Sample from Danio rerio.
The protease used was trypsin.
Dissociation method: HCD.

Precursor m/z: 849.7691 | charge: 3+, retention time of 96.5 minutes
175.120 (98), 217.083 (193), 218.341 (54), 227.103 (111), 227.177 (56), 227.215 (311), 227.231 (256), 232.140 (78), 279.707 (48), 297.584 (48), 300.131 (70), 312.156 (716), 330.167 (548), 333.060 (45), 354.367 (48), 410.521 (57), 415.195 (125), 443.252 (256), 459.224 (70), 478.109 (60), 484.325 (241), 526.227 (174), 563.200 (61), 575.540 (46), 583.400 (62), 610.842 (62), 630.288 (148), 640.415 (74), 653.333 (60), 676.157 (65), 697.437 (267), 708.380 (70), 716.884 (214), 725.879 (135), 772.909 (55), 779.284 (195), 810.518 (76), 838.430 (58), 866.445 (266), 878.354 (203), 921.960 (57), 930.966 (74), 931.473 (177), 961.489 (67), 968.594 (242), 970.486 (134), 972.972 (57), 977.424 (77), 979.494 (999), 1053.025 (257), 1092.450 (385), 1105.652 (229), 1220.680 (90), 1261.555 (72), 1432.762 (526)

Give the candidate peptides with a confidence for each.
DTILFPEGGGQPDDHGTIGGVPVLR [0.99]

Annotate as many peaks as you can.
175.12  y1
484.33  y4
583.40  y5
640.42  y6
697.44  y7
810.52  y8
968.59  y10
1105.65  y11
1220.68  y12
610.84  y12^2
1432.76  y14
716.88  y14^2
866.45  y18^2
930.97  y19^2
979.49  y20^2
1053.03  y21^2
217.08  b2
330.17  b3
443.25  b4
921.96  y19-H2O^2
970.49  y20-H2O^2
312.16  b3-H2O
227.10  internal PE
227.18  internal IL
300.13  internal GGGQ
526.23  internal PEGGGQ

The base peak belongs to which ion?
The ion y20^2 gives the peak at m/z 979.494; it corresponds to the last 20 residues (PEGGGQPDDHGTIGGVPVLR), charge 2+.

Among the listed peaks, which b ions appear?
b2, b3 and b4.

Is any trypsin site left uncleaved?
None.